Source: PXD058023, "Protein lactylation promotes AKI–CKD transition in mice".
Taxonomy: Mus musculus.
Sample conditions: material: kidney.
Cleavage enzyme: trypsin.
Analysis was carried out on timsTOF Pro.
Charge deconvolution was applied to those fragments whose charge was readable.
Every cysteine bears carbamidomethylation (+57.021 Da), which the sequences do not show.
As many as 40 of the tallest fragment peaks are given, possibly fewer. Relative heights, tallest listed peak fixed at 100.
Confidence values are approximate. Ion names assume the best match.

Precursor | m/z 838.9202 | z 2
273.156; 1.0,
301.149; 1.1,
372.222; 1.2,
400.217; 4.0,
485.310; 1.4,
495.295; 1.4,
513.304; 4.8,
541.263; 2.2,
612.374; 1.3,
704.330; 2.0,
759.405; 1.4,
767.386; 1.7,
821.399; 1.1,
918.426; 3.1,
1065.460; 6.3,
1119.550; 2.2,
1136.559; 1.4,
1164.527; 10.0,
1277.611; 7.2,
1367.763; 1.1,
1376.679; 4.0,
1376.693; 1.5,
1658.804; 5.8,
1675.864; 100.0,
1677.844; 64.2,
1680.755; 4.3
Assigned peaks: 541.263 (y5) | 704.330 (y6 +Y) | 918.426 (y8 +DV) | 1065.460 (y9 +M[Oxidation]) | 1164.527 (y10 +V) | 1277.611 (y11 +I) | 1376.679 (y12 +V) | 301.149 (b4) | 400.217 (b5 +V) | 513.304 (b6 +I) | 612.374 (b7 +V) | 759.405 (b8 +M[Oxidation]) | 1136.559 (b11 +DVY) | 273.156 (y3-H2O) | 495.295 (b6-H2O) | 372.222 (a5) | 485.310 (a6)
Leading candidate: GSGVVIVM[Oxidation]DVYSYSGK
Conf.: 0.90
Other contenders: nothing close
Formula: C74H117N17O25S
Error: +7.8 ppm
Share of listed intensity explained: 23%
Bond coverage: 7 of 15
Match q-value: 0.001
Protein match: Peroxisomal multifunctional enzyme type 2 (Hsd17b4, P51660)
Position in protein: 435-450
Organism: Mus musculus
Neutral mass: 1675.826 Da
Residues whose order the peaks leave open: G1-V4, D9-V10, S12-K16